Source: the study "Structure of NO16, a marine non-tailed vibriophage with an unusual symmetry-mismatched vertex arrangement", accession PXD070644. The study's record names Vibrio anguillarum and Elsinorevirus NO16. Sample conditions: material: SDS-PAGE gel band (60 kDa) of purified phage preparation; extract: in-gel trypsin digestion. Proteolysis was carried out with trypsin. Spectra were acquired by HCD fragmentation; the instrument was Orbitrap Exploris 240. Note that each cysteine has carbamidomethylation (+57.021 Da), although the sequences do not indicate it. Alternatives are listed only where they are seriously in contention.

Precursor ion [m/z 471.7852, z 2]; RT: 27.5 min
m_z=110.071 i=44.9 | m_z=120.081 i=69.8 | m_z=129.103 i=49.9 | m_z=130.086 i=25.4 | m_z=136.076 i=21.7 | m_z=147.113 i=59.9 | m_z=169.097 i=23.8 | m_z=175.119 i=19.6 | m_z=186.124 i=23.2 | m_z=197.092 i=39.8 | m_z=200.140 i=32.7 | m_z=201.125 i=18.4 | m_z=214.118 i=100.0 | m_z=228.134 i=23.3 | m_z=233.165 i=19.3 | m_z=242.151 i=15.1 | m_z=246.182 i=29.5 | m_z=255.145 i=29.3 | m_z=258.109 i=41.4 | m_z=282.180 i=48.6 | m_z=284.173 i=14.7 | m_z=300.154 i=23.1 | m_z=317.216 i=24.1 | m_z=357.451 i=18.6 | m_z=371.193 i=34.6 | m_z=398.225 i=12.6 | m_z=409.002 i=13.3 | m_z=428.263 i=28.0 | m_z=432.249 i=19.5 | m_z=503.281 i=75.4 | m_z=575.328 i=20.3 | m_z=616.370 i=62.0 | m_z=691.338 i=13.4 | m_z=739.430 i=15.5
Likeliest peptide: VNILADAVK (confident)
Chemical formula: C42H75N11O13
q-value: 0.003
Species: Vibrio anguillarum
Peptide ends: one end was not made by the enzyme
Annotated peaks:
- y1, 147.113
- y2, 246.182
- y3, 317.216
- y4, 432.249
- y5, 503.281
- y6, 616.370
- b2, 214.118
- y1-H2O, 129.103
- y1-NH3, 130.086
- b2-NH3, 197.092
- a2, 186.124
- int NI-CO, 200.140
- int NI, 228.134
- int ADA, 258.109
- int LAD, 300.154
- int LADA, 371.193